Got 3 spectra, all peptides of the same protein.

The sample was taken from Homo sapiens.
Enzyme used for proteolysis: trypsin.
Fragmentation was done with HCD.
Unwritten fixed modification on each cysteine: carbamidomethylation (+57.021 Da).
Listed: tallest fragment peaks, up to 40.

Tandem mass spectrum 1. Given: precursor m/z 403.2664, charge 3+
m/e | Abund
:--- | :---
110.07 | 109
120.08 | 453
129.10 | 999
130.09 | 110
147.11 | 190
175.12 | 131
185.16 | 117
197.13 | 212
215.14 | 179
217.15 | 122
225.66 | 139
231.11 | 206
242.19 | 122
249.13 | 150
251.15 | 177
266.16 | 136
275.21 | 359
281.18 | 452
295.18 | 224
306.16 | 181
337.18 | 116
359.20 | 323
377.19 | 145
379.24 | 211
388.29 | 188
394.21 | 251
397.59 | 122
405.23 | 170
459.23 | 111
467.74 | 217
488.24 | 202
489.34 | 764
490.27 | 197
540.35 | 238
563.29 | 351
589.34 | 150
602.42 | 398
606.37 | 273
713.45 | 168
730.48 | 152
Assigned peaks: 147.11 = y(1), 275.21 = y(2), 388.29 = y(3), 489.34 = y(4), 602.42 = y(5), 730.48 = y(6), 540.35 = y(9)++, 266.16 = b(2), 379.24 = b(3), 606.37 = b(5), 129.10 = y(1)-H2O, 130.09 = y(1)-NH3, 713.45 = y(6)-NH3, 249.13 = b(2)-NH3, 589.34 = b(5)-NH3, 295.18 = b(5)-NH3++, 397.59 = p-NH3+++, 197.13 = IT-H2O internal, 215.14 = IT internal, 242.19 = IK internal, 251.15 = HL internal, 110.07 = imm H
Top hit: KHLVQITIKK (prob. 99%)

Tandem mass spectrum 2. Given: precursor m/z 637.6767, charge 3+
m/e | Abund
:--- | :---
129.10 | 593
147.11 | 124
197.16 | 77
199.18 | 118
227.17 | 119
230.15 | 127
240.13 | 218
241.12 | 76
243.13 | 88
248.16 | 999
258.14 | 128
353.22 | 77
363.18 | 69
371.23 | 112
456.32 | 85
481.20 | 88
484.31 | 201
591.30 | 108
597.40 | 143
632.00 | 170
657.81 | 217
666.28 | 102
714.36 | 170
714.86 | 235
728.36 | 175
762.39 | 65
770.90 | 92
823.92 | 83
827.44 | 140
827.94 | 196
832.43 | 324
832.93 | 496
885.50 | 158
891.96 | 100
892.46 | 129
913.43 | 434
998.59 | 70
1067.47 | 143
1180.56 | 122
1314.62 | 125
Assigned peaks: 147.11 = y(1), 248.16 = y(2), 363.18 = y(3), 591.30 = y(5), 728.36 = y(6), 913.43 = y(8), 1314.62 = y(12), 657.81 = y(12)++, 714.36 = y(13)++, 770.90 = y(14)++, 827.44 = y(15)++, 891.96 = y(16)++, 258.14 = b(2), 371.23 = b(3), 484.31 = b(4), 597.40 = b(5), 885.50 = b(8), 998.59 = b(9), 832.43 = b(15)++, 129.10 = y(1)-H2O, 762.39 = y(14)-NH3++, 240.13 = b(2)-H2O, 241.12 = b(2)-NH3, 353.22 = b(3)-H2O, 823.92 = b(15)-NH3++, 230.15 = a(2), 456.32 = a(4), 632.00 = p-NH3+++, 199.18 = LI-CO internal, 227.17 = LI internal, 243.13 = EL internal, 481.20 = HDLD internal, 714.86 = y(13)++ iso1, 827.94 = y(15)++ iso1, 832.93 = b(15)++ iso1, 892.46 = y(16)++ iso1
Top hit: KELILSSNIGQHDLDTK (prob. 99%)

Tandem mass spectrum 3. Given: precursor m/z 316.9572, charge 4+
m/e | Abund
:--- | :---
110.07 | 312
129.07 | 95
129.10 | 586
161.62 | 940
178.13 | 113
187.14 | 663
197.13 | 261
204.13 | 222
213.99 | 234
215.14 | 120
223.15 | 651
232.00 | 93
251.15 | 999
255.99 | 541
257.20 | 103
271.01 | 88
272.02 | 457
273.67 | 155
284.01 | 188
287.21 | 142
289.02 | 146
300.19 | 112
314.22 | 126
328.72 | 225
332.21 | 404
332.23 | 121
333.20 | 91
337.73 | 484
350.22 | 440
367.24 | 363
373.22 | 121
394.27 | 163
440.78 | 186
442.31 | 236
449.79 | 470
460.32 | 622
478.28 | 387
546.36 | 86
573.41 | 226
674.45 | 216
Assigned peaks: 204.13 = y(2), 332.23 = y(3), 460.32 = y(4), 573.41 = y(5), 287.21 = y(5)++, 674.45 = y(6), 337.73 = y(6)++, 394.27 = y(7)++, 251.15 = b(2), 350.22 = b(3), 478.28 = b(4), 129.10 = y(1)-H2O, 314.22 = y(3)-H2O, 442.31 = y(4)-H2O, 328.72 = y(6)-H2O++, 449.79 = y(8)-NH3++, 332.21 = b(3)-H2O, 223.15 = a(2), 187.14 = IT-CO internal, 197.13 = IT-H2O internal, 215.14 = IT internal, 257.20 = KK internal, 110.07 = imm H
Top hit: HLVQITIKKGK (prob. 99%)

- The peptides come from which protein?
  Translation initiation factor IF-3, mitochondrial (MTIF3, Q9H2K0).

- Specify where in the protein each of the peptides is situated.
  KELILSSNIGQHDLDTK (159-175), KHLVQITIKK (186-195), HLVQITIKKGK (187-197).

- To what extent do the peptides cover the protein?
  Together they cover 29 out of 278 residues (10%).